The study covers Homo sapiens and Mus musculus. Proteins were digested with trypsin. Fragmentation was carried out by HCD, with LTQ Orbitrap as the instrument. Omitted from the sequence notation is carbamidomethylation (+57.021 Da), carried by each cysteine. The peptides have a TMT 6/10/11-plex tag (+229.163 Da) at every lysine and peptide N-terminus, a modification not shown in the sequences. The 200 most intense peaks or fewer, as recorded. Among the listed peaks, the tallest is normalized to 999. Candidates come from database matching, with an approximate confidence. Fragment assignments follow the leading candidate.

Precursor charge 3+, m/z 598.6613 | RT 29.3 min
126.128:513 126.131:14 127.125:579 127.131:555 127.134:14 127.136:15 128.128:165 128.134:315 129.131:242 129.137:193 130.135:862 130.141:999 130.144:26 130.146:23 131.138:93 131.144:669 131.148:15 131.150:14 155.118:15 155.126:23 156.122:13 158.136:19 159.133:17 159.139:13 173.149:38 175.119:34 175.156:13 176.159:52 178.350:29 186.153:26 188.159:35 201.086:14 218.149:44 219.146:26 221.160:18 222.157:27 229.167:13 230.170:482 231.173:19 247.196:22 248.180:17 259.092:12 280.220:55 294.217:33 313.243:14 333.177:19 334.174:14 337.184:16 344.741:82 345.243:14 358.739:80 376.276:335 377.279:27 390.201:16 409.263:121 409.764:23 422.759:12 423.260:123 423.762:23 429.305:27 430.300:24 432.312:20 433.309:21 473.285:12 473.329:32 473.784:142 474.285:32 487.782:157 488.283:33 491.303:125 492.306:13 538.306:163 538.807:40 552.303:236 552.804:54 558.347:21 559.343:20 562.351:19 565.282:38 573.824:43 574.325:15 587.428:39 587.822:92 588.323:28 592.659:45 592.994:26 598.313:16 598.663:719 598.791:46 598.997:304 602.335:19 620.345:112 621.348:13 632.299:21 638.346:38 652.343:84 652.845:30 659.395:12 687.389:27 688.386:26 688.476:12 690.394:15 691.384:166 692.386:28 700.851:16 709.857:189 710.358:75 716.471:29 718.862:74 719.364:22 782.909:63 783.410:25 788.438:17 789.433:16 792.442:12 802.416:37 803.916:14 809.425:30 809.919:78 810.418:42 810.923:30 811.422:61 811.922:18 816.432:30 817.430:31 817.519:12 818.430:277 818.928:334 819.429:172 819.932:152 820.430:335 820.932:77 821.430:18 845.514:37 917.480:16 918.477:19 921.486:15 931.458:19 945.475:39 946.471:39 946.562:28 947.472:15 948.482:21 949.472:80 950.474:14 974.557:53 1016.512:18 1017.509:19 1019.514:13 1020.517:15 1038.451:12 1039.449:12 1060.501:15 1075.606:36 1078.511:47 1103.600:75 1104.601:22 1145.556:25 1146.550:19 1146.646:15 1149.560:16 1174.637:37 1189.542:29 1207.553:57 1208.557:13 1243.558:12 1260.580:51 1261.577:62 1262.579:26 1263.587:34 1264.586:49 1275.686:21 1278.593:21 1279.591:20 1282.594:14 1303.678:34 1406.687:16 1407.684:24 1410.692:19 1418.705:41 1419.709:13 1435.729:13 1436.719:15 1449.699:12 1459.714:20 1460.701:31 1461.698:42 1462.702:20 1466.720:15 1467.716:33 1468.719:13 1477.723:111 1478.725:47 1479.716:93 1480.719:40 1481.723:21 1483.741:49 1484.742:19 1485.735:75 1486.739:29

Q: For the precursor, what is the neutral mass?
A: The calculation (m/z − 1.00728) × 3 returns 1792.962 Da.

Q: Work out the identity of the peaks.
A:
reporter ion: 130.141
reporter ion: 130.135
precursor^3: 598.663
reporter ion: 131.144
reporter ion: 127.125
reporter ion: 127.131
reporter ion: 126.128
tag ion: 230.170
y1: 376.276
y5: 820.430
reporter ion: 128.134
precursor^3 iso1: 598.997
reporter ion: 129.131
b5^2: 552.303
reporter ion: 129.137
b8^2: 709.857
y4: 691.384
reporter ion: 128.128
b4^2: 487.782
y2: 491.303
b3^2: 423.260
y3: 620.345
reporter ion: 131.138
b6^2: 587.822
b7^2: 652.343
y6: 949.472
b2^2: 358.739
b8^2 iso1: 710.358
b5: 1103.600
y8: 1207.553
b5^2 iso1: 552.804
b4: 974.557
y7: 1078.511
precursor-H2O^3: 592.659
b8: 1418.705
b1: 587.428
y5-H2O: 802.416
b3: 845.514
b6: 1174.637
a5: 1075.606
b7: 1303.678
b4^2 iso1: 488.283
b1^2: 294.217
b7^2 iso1: 652.845
y8-H2O: 1189.542
b2: 716.471
y4 iso1: 692.386
a4: 946.562
b6^2 iso1: 588.323
y1 iso1: 377.279
reporter ion: 130.144
precursor-H2O^3 iso1: 592.994
b3^2 iso1: 423.762
reporter ion: 130.146
b5 iso1: 1104.601
a7: 1275.686
y6-H2O: 931.458
y3-H2O: 602.335
tag ion iso1: 231.173
y5 iso1: 821.430
b8-H2O^2: 700.851
y7-H2O: 1060.501
a6: 1146.646
reporter ion: 127.136
reporter ion: 131.148
reporter ion: 126.131
y6 iso1: 950.474
reporter ion: 127.134
int EA: 201.086
reporter ion: 131.150
b8 iso1: 1419.709
y8 iso1: 1208.557
y2 iso1: 492.306
y3 iso1: 621.348
a2: 688.476
a3: 817.519
int EE: 259.092

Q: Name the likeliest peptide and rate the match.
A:
1. KEEEEAEDK	0.99